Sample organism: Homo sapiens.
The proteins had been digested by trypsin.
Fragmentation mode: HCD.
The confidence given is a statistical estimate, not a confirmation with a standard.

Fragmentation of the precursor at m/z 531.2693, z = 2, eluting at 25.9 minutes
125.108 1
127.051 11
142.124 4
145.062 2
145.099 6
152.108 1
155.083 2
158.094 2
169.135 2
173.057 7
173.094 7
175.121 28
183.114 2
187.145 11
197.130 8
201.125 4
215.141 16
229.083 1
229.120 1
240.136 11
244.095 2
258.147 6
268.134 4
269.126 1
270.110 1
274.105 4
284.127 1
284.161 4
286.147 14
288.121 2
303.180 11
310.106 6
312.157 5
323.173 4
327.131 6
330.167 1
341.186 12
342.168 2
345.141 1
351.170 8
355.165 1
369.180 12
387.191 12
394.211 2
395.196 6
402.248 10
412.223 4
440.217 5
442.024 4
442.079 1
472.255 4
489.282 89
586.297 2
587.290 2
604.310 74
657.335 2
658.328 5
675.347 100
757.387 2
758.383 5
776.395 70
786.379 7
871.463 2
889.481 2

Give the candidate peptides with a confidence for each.
GDLTADSVQR
Conf.: very high, 99%

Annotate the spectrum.
145.062 a(2)+, 145.099 int. TA-CO, 155.083 int. TA-H2O, 158.094 y(1)-NH3+, 173.057 b(2)+, 173.094 int. TA, 175.121 y(1)+, 187.145 int. LT-CO, 197.130 int. LT-H2O, 201.125 int. DL-CO, 215.141 int. LT, 229.120 int. DL, 258.147 a(3)+, 268.134 b(3)-H2O+, 270.110 int. TAD-H2O, 274.105 int. ADS, 288.121 int. TAD, 303.180 y(2)+, 312.157 int. DLT-H2O, 330.167 int. DLT, 369.180 b(4)-H2O+, 387.191 b(4)+, 402.248 y(3)+, 440.217 b(5)-H2O+, 472.255 y(4)-NH3+, 489.282 y(4)+, 586.297 y(5)-H2O+, 604.310 y(5)+, 657.335 y(6)-H2O+, 658.328 y(6)-NH3+, 675.347 y(6)+, 758.383 y(7)-H2O+, 776.395 y(7)+, 871.463 y(8)-H2O+, 889.481 y(8)+

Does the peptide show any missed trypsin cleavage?
The peptide contains none.

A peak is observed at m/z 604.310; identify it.
m/z 604.310 is y(5)+: the last 5 residues (DSVQR), charge 1+.

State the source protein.
Guided entry of tail-anchored proteins factor CAMLG (CAMLG, P49069), residues 137 to 146.